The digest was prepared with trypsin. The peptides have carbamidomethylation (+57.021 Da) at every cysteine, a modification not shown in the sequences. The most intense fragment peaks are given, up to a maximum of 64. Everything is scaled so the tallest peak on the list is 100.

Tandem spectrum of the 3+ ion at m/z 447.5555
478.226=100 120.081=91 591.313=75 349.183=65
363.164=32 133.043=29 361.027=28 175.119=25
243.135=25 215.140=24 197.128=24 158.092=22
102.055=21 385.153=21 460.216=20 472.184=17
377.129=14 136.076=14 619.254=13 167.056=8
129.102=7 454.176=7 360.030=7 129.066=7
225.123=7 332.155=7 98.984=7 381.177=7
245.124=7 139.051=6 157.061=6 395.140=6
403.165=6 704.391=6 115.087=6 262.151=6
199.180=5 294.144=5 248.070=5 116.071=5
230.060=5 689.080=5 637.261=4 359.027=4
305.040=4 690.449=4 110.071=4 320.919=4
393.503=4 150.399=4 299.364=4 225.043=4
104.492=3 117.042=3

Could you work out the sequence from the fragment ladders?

Precursor neutral mass is 1339.645 Da (m/z 447.5555, charge state 3+).

y series, C-terminal end first, starting from the mass of water plus a proton (19.018):
y1 175.119: +156.101 = R
y2 262.151: +87.032 = S
y3 349.183: +87.032 = S
y4 478.226: +129.043 = E
y5 591.313: +113.087 = L/I
y6 704.391: +113.078 = L/I
Delta mass, final y ion to intact peptide (MH+): 636.26 = a gap, not read here

b ions, from the N-terminus, starting at a proton (1.007):
b2 243.135: +242.128 = a gap, perhaps E + L/I, or K + N
b3 403.165: +160.030 = C(+57.02)
b5 637.261: +234.096 = a gap, perhaps A + Y, or F + S, or H + P

Together the steps give (242.128 Da)C(234.096 Da)LLESSR, with each open stretch written as its mass. Read L as L or I.

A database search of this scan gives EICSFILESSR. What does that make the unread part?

242.128: EI, 242.127 by calculation
234.096: SF, 234.100 by calculation
The peptide's calculated mass is 1339.644 Da.

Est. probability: 0.99
Interpreted peaks:
478.226,y4
120.081,F immonium
591.313,y5
349.183,y3
133.043,C(cam) immonium
175.119,y1
243.135,b2
215.140,a2
158.092,y1-NH3
102.055,a1
385.153,b3-H2O
460.216,y4-H2O
472.184,b4-H2O
377.129,int. CSF-H2O
619.254,b5-H2O
225.123,b2-H2O
332.155,y3-NH3
245.124,y2-NH3
395.140,int. CSF
403.165,b3
704.391,y6
262.151,y2
248.070,int. CS
230.060,int. CS-H2O
637.261,b5